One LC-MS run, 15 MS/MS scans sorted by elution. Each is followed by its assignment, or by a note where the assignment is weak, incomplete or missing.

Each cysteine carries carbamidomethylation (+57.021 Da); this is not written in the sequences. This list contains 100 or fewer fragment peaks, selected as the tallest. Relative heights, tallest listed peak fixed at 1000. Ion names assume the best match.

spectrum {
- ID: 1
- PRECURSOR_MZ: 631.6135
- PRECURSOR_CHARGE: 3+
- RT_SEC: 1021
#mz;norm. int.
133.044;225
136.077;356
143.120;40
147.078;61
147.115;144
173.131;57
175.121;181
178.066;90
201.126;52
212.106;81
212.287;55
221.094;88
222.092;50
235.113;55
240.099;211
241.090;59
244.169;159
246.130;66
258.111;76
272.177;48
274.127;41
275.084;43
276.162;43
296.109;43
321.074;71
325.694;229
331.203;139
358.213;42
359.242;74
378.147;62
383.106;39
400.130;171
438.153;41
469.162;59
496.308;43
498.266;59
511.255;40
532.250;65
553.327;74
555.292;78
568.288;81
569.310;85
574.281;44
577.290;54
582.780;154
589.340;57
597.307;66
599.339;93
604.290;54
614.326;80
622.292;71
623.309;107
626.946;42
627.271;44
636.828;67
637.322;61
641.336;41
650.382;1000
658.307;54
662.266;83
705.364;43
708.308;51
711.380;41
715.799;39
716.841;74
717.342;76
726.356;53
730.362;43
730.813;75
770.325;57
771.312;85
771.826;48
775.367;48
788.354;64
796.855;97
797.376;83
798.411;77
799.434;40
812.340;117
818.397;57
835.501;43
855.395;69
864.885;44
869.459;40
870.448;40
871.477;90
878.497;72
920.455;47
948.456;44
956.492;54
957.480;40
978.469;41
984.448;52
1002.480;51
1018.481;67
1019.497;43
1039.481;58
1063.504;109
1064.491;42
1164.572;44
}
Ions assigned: nothing assigned
Peptide matches: unknown
Precursor neutral mass: 1891.819 Da

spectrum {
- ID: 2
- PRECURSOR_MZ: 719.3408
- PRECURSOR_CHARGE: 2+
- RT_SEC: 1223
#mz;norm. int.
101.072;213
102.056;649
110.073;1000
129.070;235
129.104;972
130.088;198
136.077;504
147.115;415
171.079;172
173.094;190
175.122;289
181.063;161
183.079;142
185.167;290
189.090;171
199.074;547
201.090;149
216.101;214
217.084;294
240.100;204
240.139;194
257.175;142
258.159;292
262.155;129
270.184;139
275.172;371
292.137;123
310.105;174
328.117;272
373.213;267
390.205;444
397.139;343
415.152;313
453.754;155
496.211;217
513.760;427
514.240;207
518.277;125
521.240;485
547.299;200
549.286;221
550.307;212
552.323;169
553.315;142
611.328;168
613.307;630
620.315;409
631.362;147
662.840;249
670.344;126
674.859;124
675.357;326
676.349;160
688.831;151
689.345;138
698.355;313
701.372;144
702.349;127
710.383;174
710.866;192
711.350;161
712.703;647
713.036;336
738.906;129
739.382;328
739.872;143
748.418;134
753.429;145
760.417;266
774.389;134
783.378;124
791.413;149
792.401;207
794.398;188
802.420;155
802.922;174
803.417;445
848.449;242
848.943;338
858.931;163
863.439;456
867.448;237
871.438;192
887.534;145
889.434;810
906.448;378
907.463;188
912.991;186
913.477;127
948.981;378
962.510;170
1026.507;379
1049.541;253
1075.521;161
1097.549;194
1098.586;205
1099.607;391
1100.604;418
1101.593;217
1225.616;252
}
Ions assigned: Q immonium (101.07); a1 (102.06); y1-H2O (129.10); y1-NH3 (130.09); y1 (147.12); a2 (189.09); b2-H2O (199.07); b2 (217.08); y2 (275.17); b3-H2O (328.12); y3 (390.21); b4-H2O (415.15); y4 (521.24); y5 (620.32); y6-NH3 (774.39); y6 (791.41); y7-NH3 (889.43); y7 (906.45); y9-NH3 (1075.52)
Peptide matches:
#1 ESESVDK[+43.0058]VMDQK, probability 90%
Modifications: carbamylation on K7; Explained intensity: 28%; Precursor neutral mass: 1436.667 Da

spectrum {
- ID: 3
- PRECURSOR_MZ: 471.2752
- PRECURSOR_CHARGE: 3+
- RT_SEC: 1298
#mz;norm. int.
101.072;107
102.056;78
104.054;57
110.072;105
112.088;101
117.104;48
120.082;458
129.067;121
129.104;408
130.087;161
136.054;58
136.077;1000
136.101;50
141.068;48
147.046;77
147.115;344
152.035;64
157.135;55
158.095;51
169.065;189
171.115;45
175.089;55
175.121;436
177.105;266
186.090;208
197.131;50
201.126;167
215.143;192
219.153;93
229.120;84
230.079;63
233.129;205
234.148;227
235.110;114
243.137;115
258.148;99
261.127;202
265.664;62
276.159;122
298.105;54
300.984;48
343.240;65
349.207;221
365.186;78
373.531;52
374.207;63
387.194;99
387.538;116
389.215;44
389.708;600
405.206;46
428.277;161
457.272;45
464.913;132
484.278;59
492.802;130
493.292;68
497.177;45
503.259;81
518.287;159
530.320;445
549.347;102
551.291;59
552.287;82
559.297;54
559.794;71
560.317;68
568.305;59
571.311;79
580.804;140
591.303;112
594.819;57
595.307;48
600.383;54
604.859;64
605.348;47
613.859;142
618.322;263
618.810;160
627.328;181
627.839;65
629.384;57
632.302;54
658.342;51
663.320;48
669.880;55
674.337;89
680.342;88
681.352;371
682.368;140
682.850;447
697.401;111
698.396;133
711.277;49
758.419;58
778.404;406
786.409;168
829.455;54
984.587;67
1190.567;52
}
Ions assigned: Q immonium (101.07); E immonium (102.06); R-NH3 immonium (112.09); y1-H2O (129.10); y1-NH3 (130.09); y1 (147.12); a2 (158.10); b2-NH3 (169.07); b2 (186.09); y4-NH3++ (215.14); y2 (234.15); b3-NH3 (298.11); y8++ (428.28); y9-NH3++ (484.28); y9++ (492.80); y10++ (549.35); y6 (600.38); y11-H2O++ (604.86); y11-NH3++ (605.35); y11++ (613.86); y9 (984.59)
Peptide matches:
#1 GQEIEVRPGIVSK, probability 99%
Modifications: none; Explained intensity: 22%; Precursor neutral mass: 1410.804 Da

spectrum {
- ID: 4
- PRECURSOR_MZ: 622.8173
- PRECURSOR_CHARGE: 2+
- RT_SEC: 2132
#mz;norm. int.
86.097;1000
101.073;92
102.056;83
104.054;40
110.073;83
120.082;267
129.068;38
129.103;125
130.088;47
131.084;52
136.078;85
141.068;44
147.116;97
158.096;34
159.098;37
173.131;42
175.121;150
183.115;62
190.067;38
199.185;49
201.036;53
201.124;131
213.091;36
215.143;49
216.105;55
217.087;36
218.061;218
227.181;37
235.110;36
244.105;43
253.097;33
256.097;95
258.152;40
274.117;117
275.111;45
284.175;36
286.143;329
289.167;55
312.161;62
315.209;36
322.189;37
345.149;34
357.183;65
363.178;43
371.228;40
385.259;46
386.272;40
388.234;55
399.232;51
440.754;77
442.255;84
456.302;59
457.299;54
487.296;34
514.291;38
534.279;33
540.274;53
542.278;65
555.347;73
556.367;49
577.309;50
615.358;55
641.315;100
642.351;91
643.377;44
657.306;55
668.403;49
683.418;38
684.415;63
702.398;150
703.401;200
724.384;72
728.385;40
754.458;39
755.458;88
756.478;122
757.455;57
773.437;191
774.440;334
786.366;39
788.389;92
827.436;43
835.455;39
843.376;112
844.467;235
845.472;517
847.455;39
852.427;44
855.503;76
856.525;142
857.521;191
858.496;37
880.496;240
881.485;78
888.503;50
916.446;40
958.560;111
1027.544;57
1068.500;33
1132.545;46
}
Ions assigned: L/I immonium (86.10); H immonium (110.07); F immonium (120.08); y1-H2O (129.10); y1-NH3 (130.09); y1 (147.12); a2 (190.07); b2 (218.06); y2 (284.18); y8++ (440.75); y9++ (514.29); y6 (668.40); y8 (880.50); y9 (1027.54)
Peptide matches:
#1 GCFPDIIGTHK, probability 35%
Precursor neutral mass: 1243.620 Da

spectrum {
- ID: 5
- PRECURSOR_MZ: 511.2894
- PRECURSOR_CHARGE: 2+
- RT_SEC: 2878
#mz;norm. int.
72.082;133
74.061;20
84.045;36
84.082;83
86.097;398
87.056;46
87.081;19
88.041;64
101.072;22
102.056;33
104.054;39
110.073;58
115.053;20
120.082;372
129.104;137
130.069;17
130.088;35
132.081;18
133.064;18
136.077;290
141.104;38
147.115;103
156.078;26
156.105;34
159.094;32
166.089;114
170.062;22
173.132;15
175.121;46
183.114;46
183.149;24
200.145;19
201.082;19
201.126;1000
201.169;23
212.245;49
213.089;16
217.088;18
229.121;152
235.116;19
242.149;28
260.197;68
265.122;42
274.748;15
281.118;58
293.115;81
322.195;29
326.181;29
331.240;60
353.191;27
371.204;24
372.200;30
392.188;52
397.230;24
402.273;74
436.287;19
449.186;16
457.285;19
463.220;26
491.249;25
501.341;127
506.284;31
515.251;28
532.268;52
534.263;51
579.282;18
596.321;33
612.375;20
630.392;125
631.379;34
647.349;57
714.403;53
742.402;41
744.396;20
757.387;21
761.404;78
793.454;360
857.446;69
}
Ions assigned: V immonium (72.08); E-H2O immonium (84.05); K-NH3 immonium (84.08); L/I immonium (86.10); a1 (88.04); E immonium (102.06); y1-H2O (129.10); y1-NH3 (130.09); Y immonium (136.08); y1 (147.12); a2 (201.13); b2 (229.12); y2 (260.20); int. YE-CO (265.12); int. YE (293.12); y3 (331.24); b3 (392.19); y7++ (397.23); y4 (402.27); int. YEVA (463.22); y5 (501.34); y6-H2O (612.38); y6 (630.39); y7 (793.45); b8-H2O (857.45)
Peptide matches:
#1 DIYEVAALK, probability 99%
Modifications: none; Explained intensity: 64%; Precursor neutral mass: 1020.564 Da

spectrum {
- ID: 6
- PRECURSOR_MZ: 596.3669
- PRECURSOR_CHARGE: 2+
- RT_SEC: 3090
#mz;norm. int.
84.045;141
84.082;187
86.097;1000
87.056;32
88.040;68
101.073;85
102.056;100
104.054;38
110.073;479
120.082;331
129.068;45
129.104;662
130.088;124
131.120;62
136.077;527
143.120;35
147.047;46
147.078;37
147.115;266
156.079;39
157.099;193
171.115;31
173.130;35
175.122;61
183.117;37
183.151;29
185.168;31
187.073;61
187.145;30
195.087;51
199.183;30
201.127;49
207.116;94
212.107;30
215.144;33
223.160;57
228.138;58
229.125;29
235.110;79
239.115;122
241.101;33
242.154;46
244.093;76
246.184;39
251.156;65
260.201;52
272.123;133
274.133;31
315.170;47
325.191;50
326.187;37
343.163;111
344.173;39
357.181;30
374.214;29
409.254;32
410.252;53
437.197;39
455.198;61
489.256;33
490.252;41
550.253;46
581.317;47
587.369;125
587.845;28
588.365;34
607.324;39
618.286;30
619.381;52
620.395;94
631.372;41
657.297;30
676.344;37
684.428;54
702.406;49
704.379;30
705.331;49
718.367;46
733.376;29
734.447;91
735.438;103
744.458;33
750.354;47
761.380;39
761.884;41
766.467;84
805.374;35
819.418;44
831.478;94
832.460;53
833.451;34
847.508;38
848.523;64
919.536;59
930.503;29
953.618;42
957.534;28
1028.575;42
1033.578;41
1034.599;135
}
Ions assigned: K-NH3 immonium (84.08); L/I immonium (86.10); D immonium (88.04); H immonium (110.07); y1-H2O (129.10); y1-NH3 (130.09); y1 (147.12); b2 (239.12); y2 (246.18); y5 (587.37); p-NH3++ (587.85); y6 (684.43); y7-NH3 (766.47); b8 (833.45); y9 (953.62)
Peptide matches:
#1 HTAVVPLDLVK, probability 25%
Precursor neutral mass: 1190.719 Da

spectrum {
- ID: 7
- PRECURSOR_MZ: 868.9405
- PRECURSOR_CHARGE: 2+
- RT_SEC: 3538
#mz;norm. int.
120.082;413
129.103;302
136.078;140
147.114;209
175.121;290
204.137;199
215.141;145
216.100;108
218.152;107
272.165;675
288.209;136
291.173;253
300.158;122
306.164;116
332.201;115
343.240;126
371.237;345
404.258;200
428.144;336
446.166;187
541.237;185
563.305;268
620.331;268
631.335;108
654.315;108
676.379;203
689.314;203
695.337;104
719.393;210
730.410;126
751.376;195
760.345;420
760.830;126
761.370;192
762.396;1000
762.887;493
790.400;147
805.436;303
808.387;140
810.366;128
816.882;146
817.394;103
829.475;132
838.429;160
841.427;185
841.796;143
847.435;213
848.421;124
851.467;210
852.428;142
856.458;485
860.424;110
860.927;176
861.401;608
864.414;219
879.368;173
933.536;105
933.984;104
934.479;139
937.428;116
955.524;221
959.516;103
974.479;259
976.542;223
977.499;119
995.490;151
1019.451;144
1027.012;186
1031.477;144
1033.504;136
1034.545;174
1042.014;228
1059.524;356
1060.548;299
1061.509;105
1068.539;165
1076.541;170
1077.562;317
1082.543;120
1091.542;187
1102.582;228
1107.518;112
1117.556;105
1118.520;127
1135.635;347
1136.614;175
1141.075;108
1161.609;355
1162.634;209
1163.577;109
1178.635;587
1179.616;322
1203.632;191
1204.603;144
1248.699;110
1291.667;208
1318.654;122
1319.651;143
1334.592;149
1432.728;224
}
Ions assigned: y1 (175.12); y2 (306.16); b5-H2O (428.14); b6-H2O (541.24); y5 (563.31); y6 (676.38); y7 (805.44); p-NH3++ (860.42); p-NH3++ 13C (860.93); y8-NH3 (959.52); y8 (976.54); y9-NH3 (1060.55); y10-NH3 (1161.61); y10 (1178.64)
Peptide matches:
#1 DGDGTITTK[+43.0058]ELGTVMR, probability 90%
Modifications: carbamylation on K9; Explained intensity: 17%; Precursor neutral mass: 1735.866 Da

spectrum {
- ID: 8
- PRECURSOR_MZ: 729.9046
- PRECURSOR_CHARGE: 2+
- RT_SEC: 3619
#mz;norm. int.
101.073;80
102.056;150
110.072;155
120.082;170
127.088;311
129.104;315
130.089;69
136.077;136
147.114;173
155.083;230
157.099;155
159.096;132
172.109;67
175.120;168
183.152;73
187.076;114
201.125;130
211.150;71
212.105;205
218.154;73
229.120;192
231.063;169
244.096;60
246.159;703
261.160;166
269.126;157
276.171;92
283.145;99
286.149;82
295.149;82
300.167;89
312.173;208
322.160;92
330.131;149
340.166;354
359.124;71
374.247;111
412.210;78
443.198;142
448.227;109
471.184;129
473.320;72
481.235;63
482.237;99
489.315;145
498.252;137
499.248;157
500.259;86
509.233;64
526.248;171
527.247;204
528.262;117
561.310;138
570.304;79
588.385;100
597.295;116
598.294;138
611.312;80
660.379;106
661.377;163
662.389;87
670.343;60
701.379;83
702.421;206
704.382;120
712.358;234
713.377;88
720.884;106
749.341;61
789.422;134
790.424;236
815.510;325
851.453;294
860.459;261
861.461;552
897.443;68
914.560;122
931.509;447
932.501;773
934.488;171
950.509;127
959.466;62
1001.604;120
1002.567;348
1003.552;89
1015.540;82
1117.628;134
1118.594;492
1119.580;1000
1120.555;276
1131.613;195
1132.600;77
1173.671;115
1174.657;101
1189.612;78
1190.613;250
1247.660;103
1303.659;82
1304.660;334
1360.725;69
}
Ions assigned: Q immonium (101.07); E immonium (102.06); a2 (129.10); y1-NH3 (130.09); y1 (147.11); b2 (157.10); y2 (261.16); y3 (374.25); y4 (473.32); y6 (702.42); p-H2O++ (720.88); y7 (815.51); y8 (914.56); y9 (1001.60); y11 (1173.67)
Peptide matches:
#1 VGEGDSVITQVLNK, probability 90%
Modifications: none; Explained intensity: 13%; Precursor neutral mass: 1457.795 Da

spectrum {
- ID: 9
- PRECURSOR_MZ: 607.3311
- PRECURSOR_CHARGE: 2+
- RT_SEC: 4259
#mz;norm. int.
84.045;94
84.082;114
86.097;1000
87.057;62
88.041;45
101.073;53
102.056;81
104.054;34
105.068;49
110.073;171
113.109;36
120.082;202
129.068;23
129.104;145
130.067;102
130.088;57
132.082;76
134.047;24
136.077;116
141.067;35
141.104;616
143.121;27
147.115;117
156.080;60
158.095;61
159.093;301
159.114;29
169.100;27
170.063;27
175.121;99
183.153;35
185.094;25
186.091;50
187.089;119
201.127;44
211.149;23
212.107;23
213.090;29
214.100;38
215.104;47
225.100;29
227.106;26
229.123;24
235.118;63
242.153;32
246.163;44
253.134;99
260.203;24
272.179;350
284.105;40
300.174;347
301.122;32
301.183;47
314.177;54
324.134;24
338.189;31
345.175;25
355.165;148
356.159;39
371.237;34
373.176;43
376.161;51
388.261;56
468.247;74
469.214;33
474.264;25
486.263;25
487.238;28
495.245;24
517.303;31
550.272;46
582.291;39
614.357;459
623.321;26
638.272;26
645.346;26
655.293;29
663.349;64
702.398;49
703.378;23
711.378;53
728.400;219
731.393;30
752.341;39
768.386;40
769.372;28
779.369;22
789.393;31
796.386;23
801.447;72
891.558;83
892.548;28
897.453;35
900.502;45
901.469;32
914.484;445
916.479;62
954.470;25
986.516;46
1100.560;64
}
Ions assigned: E-H2O immonium (84.05); K-NH3 immonium (84.08); L/I immonium (86.10); N immonium (87.06); Q immonium (101.07); E immonium (102.06); y1-H2O (129.10); y1-NH3 (130.09); y1 (147.12); W immonium (159.09); int. NP (212.11); int. PE (227.11); int. QL (242.15); y2 (260.20); a2 (272.18); b2 (300.17); int. PEQ (355.17); y3-NH3 (371.24); y3 (388.26); b3-H2O (468.25); y4 (517.30); b4-H2O (582.29); y5 (614.36); y6-NH3 (711.38); y6 (728.40); y7-NH3 (897.45); y7 (914.48); y8 (1100.56)
Peptide matches:
#1 IWWNPEQLK, probability 99%
Modifications: none; Explained intensity: 53%; Precursor neutral mass: 1212.648 Da

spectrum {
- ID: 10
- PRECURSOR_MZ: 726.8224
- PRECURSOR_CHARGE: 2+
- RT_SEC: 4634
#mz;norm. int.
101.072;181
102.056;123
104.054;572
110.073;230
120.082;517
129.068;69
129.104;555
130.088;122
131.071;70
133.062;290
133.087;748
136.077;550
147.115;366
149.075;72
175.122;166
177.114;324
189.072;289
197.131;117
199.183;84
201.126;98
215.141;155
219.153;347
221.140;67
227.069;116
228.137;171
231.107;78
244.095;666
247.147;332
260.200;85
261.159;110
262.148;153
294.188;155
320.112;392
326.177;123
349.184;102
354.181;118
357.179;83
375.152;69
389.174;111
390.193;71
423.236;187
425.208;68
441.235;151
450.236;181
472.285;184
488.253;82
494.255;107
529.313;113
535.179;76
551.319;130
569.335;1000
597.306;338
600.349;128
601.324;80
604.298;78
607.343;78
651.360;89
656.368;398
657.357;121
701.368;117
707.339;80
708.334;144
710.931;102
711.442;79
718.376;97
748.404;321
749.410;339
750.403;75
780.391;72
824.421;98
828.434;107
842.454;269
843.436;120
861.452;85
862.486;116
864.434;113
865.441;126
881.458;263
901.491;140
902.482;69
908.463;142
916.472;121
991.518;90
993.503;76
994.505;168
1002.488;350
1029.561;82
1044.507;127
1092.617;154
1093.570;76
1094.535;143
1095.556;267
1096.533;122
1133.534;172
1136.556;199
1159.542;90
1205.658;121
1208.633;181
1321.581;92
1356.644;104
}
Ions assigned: M immonium (104.05); y1-H2O (129.10); y1-NH3 (130.09); y1 (147.12); b2 (189.07); y2 (262.15); b3 (320.11); int. PLD (326.18); y4 (472.29); y5-H2O (551.32); y5 (569.34); y6 (656.37); y7 (842.45); y8 (1002.49); y9 (1133.53); y11 (1321.58)
Peptide matches:
#1 MGMMCWSPPLDK, probability 99%
Modifications: only the fixed ones; Explained intensity: 28%; Precursor neutral mass: 1451.630 Da

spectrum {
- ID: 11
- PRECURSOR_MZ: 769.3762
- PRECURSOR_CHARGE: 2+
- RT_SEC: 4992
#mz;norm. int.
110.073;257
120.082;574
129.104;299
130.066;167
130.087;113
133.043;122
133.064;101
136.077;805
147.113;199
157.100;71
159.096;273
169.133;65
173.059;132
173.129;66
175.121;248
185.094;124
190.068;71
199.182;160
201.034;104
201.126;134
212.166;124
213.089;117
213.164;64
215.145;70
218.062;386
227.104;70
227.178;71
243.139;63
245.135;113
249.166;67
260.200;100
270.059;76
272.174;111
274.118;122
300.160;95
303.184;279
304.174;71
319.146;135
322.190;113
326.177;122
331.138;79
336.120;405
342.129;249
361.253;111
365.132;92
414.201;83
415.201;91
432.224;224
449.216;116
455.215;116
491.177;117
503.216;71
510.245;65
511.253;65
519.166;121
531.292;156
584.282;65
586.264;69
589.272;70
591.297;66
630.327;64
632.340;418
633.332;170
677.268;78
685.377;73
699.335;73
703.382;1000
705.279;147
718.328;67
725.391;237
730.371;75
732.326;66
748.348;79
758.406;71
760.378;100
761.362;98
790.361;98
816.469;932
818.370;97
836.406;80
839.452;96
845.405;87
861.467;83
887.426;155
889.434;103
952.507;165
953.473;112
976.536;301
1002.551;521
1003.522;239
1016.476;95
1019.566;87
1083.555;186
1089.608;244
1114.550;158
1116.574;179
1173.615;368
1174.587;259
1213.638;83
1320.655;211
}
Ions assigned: F immonium (120.08); C(cam) immonium (133.04); W immonium (159.10); y1 (175.12); a2 (190.07); b2 (218.06); y2 (303.18); int. FGN (319.15); b3 (365.13); y3-NH3 (415.20); y3 (432.22); b5-NH3 (519.17); y4 (531.29); y5 (632.34); y6-H2O (685.38); y6 (703.38); p-H2O++ (760.38); y7 (816.47); y8 (1002.55); y9 (1116.57); y10 (1173.62)
Peptide matches:
#1 GCFGNWLATVEQR, probability 99%
Modifications: only the fixed ones; Explained intensity: 38%; Precursor neutral mass: 1536.738 Da

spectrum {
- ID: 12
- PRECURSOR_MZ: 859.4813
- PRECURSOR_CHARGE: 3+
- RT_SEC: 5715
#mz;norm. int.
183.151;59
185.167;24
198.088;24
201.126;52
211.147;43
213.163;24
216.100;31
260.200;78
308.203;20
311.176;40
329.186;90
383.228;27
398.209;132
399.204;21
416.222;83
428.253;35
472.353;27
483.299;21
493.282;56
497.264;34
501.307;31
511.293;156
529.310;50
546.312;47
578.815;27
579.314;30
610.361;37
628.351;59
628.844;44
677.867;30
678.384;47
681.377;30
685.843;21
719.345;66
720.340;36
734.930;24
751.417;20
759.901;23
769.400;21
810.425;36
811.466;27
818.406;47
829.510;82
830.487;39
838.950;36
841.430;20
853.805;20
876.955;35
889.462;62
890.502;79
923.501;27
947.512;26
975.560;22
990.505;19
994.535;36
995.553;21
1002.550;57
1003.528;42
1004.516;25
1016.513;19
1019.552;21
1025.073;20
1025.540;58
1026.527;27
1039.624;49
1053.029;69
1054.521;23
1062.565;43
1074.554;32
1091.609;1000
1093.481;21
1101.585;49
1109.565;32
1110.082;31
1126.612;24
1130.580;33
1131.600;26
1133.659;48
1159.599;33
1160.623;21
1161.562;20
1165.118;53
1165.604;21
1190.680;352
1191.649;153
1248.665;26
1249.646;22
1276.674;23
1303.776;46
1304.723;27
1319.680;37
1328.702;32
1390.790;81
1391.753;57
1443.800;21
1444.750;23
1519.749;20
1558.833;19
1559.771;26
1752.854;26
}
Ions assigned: a2 (185.17); b2 (213.16); y2 (260.20); y4 (472.35); y9-NH3++ (501.31); y14++ (769.40); p-NH3+++ (853.81); b9 (1039.62); b19++ (1053.03); b20++ (1109.57); y10 (1133.66); y11 (1248.67); b12 (1328.70); y14-H2O (1519.75)
Peptide matches:
#1 LVVRPYTPISSDDDKGFVDLVIK, probability 35%
Precursor neutral mass: 2575.422 Da

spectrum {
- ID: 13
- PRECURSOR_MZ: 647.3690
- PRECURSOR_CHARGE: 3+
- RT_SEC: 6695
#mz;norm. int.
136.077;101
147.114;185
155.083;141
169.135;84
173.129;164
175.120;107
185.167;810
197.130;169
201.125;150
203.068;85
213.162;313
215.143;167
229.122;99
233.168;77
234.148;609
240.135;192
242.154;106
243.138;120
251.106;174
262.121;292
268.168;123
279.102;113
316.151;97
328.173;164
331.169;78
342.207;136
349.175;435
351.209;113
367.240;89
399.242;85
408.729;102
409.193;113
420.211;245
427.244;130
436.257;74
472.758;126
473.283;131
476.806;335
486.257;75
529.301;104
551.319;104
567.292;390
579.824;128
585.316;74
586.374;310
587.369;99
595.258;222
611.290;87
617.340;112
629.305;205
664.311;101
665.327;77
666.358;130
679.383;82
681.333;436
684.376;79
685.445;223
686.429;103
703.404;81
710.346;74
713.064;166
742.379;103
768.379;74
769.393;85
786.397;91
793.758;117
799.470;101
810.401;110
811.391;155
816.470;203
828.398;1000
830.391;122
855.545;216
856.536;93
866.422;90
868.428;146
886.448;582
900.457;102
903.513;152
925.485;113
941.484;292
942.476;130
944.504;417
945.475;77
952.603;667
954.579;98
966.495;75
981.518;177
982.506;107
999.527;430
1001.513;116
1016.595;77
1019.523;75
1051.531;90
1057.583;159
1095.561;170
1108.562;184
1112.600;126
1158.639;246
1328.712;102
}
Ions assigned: y1 (175.12); b2 (242.15); y4 (473.28); y9++ (476.81); y5 (586.37); y6 (685.45); b7-H2O (768.38); b7-NH3 (769.39); b7 (786.40); y8 (855.55); y9 (952.60)
Peptide matches:
#1 LQQDLTSMAPGLVIQAVR, probability 90%
Modifications: none; Explained intensity: 13%; Precursor neutral mass: 1939.085 Da

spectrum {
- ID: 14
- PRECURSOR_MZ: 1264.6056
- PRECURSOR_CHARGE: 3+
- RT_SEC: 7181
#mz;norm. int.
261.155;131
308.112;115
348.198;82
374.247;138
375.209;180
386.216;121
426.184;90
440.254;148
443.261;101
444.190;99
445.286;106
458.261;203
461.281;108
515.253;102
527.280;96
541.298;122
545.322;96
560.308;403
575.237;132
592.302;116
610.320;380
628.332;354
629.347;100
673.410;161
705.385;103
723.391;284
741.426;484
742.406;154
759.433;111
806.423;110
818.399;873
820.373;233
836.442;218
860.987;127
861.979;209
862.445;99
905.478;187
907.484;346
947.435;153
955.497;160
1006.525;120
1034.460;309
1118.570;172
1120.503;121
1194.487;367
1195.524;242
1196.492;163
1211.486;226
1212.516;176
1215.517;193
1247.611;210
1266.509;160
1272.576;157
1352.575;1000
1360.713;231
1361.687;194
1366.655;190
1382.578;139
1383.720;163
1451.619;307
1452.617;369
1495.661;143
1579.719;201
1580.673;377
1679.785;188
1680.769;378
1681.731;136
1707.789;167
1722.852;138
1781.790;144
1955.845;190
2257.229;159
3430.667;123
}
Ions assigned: y3 (375.21); b5-H2O (440.25); int. PSMQ (444.19); b5 (458.26); b6-H2O (527.28); int. PSMQM (575.24); b7-H2O (628.33); b8-H2O (741.43); b8 (759.43); y7 (818.40); y8 (947.44); y9 (1034.46); y10 (1194.49); y12 (1352.58); y13 (1451.62); y13 13C (1452.62); y14 (1579.72); y15 (1707.79)
Peptide matches:
#1 SSIGLSTIPLSSSECSSFELQQVSACSEPSMQMPK with an M+2 precursor, probability 90%
Modifications: only the fixed ones; Explained intensity: 37%; Precursor neutral mass: 3790.795 Da (M+2 peak)

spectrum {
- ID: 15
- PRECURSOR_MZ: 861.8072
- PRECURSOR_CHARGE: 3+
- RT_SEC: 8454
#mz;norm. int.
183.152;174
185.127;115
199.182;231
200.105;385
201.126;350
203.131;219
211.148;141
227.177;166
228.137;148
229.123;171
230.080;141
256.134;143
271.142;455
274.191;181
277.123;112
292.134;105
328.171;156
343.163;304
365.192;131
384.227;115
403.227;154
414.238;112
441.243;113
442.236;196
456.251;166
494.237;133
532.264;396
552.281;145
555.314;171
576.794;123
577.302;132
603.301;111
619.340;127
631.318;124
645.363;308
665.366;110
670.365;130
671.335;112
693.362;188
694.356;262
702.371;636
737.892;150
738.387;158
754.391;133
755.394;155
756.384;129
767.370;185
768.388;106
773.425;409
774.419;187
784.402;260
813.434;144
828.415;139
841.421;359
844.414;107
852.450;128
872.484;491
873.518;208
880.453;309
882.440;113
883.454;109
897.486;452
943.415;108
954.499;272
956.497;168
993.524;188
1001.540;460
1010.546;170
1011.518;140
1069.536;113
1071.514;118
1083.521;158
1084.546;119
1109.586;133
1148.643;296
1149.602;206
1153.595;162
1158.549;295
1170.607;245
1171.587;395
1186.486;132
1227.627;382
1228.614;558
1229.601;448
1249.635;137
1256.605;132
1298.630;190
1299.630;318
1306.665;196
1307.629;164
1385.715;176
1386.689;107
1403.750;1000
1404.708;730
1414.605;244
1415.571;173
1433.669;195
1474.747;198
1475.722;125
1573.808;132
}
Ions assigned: b2 (228.14); y2 (274.19); b3 (343.16); y3 (403.23); a4 (414.24); b4 (442.24); int. IDNL (456.25); y4 (532.26); b5 (555.31); y5 (645.36); y12-H2O++ (693.36); y12++ (702.37); y13++ (737.89); y6-H2O (755.39); y6-NH3 (756.38); b7-NH3 (767.37); y6 (773.43); y7 (872.48); b8-NH3 (880.45); b9-NH3 (993.52); y8 (1001.54); b9 (1010.55); y10 (1249.64); y11 (1306.67); y12-H2O (1385.72); y12-NH3 (1386.69); y13 (1474.75); y14 (1573.81)
Peptide matches:
#1 INN[+0.9840]VIDNLIVAPGTFEVQIEEVR, probability 55%
#2 IN[+0.9840]NVIDNLIVAPGTFEVQIEEVR, probability 45%
Precursor neutral mass: 2582.400 Da

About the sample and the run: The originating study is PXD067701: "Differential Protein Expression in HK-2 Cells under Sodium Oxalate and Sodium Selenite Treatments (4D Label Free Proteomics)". The analysed material came from Homo sapiens. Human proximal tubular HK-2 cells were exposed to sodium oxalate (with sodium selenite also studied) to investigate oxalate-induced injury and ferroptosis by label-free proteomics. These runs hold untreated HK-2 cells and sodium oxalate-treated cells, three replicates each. Sample details: strain: HK-2; material: cells. The protease here was trypsin. Mass spectrometer: Q Exactive. Fragmentation method: HCD.